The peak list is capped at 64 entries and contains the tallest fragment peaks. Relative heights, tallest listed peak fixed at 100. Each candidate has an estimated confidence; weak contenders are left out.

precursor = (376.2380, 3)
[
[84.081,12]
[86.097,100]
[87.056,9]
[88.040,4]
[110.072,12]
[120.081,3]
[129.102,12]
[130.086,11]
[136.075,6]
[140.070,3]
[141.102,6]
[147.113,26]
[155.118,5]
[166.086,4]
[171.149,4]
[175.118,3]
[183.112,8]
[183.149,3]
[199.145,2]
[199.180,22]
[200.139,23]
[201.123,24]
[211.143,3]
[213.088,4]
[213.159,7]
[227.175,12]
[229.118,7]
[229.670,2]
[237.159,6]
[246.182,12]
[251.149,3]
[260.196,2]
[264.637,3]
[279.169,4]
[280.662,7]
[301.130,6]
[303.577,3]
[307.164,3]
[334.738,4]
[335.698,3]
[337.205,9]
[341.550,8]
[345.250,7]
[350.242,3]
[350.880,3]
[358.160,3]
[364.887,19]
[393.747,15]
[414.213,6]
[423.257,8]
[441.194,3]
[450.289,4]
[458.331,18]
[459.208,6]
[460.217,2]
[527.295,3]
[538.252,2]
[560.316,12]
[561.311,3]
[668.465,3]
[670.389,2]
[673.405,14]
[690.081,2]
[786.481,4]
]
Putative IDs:
#1 NLLLLHYLK (confidence 0.99)
PTMs: none; Molecular formula: C55H91N13O12; Mass error: +1.0 ppm; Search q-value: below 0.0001; Protein match: Receptor for retinol uptake STRA6 (STRA6, Q0V8E7); Position in protein: 463-471; Measured neutral mass: 1125.692 Da
Explained peaks:
mz,ion
84.081,K-NH3 immonium
86.097,L/I immonium
87.056,a1
110.072,H immonium
129.102,y1-H2O
130.086,y1-NH3
136.075,Y immonium
147.113,y1
199.180,internal-LL-CO
200.139,a2
227.175,internal-LL
251.149,internal-LH
260.196,y2
280.662,y4++
301.130,internal-HY
337.205,y5++
393.747,y6++
414.213,internal-LHY
423.257,y3
450.289,y7++
527.295,internal-LLHY
560.316,y4
673.405,y5
786.481,y6
Likely interfering peptide: DLETPIIVVK (3+, m/z 376.23): b2 229.118, y2 246.182, y3 345.250, b3 358.160, y4 458.331, b4 459.208, y6 668.465

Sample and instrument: The sample under study is from Bos taurus. Experimental condition: strain: German Holstein; material: kidney cortex and medulla; medium: total mixed ration, 15% crude protein. Digestion was done with trypsin. Instrument of acquisition: Q Exactive HF.